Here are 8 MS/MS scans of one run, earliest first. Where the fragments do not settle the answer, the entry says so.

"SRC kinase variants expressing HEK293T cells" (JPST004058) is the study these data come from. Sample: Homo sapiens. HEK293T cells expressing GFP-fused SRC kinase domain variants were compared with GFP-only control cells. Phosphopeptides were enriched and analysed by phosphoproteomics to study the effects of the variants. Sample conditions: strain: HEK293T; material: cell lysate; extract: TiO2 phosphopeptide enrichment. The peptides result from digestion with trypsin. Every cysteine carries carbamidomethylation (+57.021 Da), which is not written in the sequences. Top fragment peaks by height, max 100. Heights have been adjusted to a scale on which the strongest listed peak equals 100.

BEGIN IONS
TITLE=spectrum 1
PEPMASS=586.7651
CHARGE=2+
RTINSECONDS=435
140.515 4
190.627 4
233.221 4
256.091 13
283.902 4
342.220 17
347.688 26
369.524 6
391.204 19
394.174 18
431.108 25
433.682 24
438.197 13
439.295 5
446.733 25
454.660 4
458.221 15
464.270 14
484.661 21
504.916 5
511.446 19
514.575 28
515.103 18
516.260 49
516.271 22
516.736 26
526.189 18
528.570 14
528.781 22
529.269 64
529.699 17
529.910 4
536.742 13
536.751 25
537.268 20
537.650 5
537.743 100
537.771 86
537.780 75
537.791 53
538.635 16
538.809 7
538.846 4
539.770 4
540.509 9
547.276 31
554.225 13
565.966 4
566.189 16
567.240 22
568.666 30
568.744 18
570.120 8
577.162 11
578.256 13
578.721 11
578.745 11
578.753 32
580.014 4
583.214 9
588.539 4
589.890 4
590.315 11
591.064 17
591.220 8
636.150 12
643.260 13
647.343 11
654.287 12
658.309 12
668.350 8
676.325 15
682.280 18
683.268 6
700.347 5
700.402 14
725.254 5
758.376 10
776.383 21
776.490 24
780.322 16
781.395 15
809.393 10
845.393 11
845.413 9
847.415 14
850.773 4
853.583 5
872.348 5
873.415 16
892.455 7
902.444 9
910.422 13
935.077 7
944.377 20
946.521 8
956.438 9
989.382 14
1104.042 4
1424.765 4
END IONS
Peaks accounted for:
  590.32 y5
  647.34 y6
  776.38 y7
  526.19 b4
  583.21 b5
  682.28 b6
  758.38 y7-H2O
  845.39 y8-H3PO4
  566.19 b5-NH3
  654.29 a6
  537.77 p-H3PO4++
  578.26 p-NH3++
Call: KTS(+79.97)EGVTNEK
ID confidence: uncertain
Close rivals: KT(+79.97)SEGVTNEK (outside chance)
Species: Homo sapiens | Neutral mass: 1171.516 Da

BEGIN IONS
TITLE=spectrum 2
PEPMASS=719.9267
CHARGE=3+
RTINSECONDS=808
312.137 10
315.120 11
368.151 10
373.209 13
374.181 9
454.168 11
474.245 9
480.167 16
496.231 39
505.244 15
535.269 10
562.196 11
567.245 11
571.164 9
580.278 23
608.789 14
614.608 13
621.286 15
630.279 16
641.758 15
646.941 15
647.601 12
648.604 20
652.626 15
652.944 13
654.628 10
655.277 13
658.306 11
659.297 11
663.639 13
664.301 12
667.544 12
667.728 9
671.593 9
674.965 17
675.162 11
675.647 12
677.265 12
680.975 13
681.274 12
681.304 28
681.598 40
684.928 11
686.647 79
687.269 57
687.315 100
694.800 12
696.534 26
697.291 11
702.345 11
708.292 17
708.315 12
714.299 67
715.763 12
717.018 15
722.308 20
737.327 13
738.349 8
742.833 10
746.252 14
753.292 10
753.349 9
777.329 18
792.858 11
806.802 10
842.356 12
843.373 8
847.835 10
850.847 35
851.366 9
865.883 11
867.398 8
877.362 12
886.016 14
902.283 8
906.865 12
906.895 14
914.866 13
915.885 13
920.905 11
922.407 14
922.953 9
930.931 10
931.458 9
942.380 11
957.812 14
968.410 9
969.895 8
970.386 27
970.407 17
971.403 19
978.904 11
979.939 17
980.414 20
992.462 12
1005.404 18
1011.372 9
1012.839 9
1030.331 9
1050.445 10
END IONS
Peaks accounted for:
  373.21 y3
  677.27 y5
  562.20 y9++
  753.35 b7
  957.81 b16++
  667.73 b12-H2O++
  687.27 p-H3PO4+++
Call: HIVSNDSS(+79.97)DSDDES(+79.97)HEPK
ID confidence: outside chance
Close rivals: HIVSNDSSDS(+79.97)DDES(+79.97)HEPK (outside chance); HIVSNDSS(+79.97)DS(+79.97)DDESHEPK (outside chance); HIVS(+79.97)NDSSDSDDES(+79.97)HEPK (outside chance)
Neutral mass: 2156.758 Da

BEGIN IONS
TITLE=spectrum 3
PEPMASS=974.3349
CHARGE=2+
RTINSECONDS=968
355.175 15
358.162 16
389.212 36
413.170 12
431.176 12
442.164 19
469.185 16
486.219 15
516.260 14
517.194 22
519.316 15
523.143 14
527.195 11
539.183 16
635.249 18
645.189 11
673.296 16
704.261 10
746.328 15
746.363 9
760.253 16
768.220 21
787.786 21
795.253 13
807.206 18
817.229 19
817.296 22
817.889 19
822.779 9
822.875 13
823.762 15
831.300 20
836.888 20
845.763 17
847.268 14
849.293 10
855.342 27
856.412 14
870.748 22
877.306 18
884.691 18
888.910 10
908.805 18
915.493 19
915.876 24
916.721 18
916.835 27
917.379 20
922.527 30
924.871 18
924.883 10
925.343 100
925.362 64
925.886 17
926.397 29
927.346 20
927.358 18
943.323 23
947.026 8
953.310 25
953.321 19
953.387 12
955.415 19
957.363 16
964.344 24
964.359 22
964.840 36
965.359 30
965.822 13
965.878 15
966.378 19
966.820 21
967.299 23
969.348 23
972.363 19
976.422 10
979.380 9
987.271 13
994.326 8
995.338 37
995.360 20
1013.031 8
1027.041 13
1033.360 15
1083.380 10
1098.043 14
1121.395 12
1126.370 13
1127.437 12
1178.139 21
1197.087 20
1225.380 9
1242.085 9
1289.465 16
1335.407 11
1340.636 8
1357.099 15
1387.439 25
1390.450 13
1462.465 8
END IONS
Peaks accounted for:
  389.21 y4
  953.32 y8
  908.81 y18++
  431.18 b6
  995.34 b11
  1335.41 b13
  539.18 y5-NH3
  855.34 y8-H3PO4
  831.30 y17-H3PO4++
  925.34 p-H3PO4++
  965.82 p-NH3++
Call: MGGGGAMNM(+15.99)GDPY(+79.97)GS(+79.97)GGQK
ID confidence: uncertain
Close rivals: MGGGGAM(+15.99)NMGDPY(+79.97)GS(+79.97)GGQK (outside chance)
Species: Homo sapiens | Neutral mass: 1946.655 Da

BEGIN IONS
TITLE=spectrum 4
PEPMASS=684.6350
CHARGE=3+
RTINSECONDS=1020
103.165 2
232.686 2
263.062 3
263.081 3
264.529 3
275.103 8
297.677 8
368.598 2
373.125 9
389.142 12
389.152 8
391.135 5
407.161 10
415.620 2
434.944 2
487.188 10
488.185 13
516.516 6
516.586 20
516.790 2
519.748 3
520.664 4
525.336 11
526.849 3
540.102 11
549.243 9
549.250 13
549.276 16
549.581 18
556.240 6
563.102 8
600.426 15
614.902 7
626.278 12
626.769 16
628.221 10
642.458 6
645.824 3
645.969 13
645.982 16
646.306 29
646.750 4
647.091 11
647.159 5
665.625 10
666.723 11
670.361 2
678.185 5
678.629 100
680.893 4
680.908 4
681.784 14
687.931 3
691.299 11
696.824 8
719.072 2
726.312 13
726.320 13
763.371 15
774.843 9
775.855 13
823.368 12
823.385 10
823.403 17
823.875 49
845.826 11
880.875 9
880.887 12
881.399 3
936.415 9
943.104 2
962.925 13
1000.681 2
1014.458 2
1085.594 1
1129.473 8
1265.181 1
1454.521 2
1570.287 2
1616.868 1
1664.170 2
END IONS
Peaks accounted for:
  525.34 y4
  626.28 y10++
  726.32 y12++
  774.84 y13++
  823.37 y14++
  549.25 y14+++
  880.89 y15++
  407.16 b3
  297.68 y5-H3PO4++
  681.78 y11-H2O++
  275.10 b2-NH3
  389.14 b3-H2O
  487.19 b4-NH3
  678.63 p-H2O+++
  549.58 y14+++ 13C
Call: QYDPPAESQQSES(+79.97)PPRR
ID confidence: probable
Precursor mass error: +4.2 ppm | Species: Homo sapiens | Neutral mass: 2050.883 Da | Residues the ladder does not order: Q1-Y2, A6-E7, S8-S13, P14-R17

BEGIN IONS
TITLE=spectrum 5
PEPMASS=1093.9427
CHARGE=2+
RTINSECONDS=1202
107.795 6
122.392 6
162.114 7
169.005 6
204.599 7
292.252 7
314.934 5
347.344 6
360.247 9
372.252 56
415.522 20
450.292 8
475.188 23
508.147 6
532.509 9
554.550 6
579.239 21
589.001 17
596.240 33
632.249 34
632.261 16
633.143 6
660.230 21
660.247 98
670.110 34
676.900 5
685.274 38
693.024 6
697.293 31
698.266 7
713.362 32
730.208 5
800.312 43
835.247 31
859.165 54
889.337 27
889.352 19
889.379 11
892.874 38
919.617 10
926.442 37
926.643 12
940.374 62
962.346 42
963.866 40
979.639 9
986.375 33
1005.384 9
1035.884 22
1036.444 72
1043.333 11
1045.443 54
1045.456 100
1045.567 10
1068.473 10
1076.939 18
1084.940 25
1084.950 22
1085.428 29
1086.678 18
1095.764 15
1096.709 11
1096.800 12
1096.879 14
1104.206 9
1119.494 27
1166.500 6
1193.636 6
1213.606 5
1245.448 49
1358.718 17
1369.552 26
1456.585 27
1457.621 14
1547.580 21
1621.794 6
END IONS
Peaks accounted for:
  596.24 y6
  697.29 y7
  1068.47 y11
  1369.55 y14
  685.27 y14++
  1456.59 y15
  892.87 y19++
  660.25 b7
  889.35 b10
  713.36 y8-H3PO4
  800.31 b9-H2O
  986.38 b11-H2O
  1245.45 b14-H2O
  632.25 a7
  1084.94 p-H2O++
  1085.43 p-NH3++
Call: SEGEGEAASADDGSLNTS(+79.97)GAGPK
ID confidence: probable
Precursor mass error: +2.7 ppm | Species: Homo sapiens | Neutral mass: 2185.871 Da | Residues the ladder does not order: S1-E4, G5-A7, G13-N16, S18-K23

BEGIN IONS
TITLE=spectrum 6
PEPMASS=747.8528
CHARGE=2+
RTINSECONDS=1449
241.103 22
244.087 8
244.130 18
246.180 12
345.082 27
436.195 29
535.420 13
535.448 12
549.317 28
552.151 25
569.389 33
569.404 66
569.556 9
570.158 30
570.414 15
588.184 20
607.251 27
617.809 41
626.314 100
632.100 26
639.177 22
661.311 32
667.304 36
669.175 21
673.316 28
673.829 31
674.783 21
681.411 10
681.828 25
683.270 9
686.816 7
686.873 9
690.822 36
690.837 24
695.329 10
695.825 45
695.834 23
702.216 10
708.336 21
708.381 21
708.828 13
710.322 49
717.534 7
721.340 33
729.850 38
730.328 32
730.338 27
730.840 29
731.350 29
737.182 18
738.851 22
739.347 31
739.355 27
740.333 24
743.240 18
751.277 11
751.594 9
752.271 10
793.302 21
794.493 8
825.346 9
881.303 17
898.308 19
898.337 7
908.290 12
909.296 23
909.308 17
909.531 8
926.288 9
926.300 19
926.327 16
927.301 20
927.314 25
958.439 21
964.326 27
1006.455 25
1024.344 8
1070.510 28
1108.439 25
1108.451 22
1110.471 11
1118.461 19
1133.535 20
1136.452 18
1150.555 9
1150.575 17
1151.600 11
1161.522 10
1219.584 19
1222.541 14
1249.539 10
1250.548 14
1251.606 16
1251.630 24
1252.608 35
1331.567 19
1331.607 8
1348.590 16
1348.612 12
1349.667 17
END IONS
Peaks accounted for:
  246.18 y2
  569.40 y5
  1150.58 y9
  1251.61 y10
  626.31 y10++
  690.84 y11++
  702.22 b5
  926.30 b7
  1136.45 b9
  1249.54 b10
  1348.59 b11
  1133.54 y9-NH3
  617.81 y10-NH3++
  681.83 y11-H2O++
  570.16 b4-H2O
  908.29 b7-H2O
  1331.57 b11-NH3
  898.31 a7
  1108.45 a9
  738.85 p-H2O++
  739.35 p-NH3++
  436.20 int. NSHP
  739.36 p-H2O++ 13C
  927.30 b7 13C
  1250.55 b10 13C
Call: NETY(+79.97)NSHPLLVK
ID confidence: secure
Precursor mass error: -0.3 ppm | Species: Homo sapiens | Neutral mass: 1493.691 Da | Residues the ladder does not order: Y4-N5, S6-H7, P8-L9

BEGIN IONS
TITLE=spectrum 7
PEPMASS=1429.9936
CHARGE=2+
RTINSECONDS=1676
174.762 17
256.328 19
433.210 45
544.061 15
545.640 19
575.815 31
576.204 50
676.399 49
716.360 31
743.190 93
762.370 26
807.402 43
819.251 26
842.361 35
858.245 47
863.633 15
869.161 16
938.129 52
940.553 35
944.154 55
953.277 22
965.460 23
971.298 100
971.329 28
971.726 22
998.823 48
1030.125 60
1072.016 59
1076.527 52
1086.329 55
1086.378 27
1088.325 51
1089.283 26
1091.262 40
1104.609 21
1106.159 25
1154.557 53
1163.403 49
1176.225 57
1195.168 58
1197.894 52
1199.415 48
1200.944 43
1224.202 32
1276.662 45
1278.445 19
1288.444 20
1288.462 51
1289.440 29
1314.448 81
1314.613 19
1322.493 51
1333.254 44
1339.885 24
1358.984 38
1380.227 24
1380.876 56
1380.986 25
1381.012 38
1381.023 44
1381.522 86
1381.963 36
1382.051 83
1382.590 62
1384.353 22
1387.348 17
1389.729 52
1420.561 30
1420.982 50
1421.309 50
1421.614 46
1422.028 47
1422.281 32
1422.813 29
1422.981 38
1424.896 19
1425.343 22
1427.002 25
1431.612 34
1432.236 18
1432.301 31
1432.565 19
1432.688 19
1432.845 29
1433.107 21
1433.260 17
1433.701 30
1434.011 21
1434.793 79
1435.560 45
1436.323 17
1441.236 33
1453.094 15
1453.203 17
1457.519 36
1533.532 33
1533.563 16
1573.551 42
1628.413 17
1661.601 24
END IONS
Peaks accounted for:
  433.21 y3
  762.37 y6
  1288.46 y10
  743.19 b7
  971.30 b9
  1086.33 b10
  1199.42 b11
  1381.01 p-H3PO4++
  1381.52 p-H3PO4++ 13C
Call: S(+79.97)GSNDDSDIDIQEDDES(+79.97)DSELEER
ID confidence: favoured
Neutral mass: 2857.973 Da

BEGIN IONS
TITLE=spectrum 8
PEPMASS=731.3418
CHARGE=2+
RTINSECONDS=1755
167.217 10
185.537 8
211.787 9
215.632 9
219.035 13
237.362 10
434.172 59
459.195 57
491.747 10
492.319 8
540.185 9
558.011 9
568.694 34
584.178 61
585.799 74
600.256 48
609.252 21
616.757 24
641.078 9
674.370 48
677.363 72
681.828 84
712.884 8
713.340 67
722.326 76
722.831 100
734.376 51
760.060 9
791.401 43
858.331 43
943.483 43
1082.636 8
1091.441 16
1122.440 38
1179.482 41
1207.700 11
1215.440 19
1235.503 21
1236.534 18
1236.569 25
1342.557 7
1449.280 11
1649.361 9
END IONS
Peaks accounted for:
  677.36 y7
  734.38 y8
  791.40 y9
  1091.44 y11
  1235.50 y13
  609.25 y13-H2O++
  722.33 p-H2O++
  722.83 p-NH3++
Call: LLGSGY(+79.97)GGLTGGSSR
ID confidence: probable
Precursor mass error: +2.0 ppm | Species: Homo sapiens | Neutral mass: 1460.669 Da | Residues the ladder does not order: G3-S4, G5-Y6, L9-R15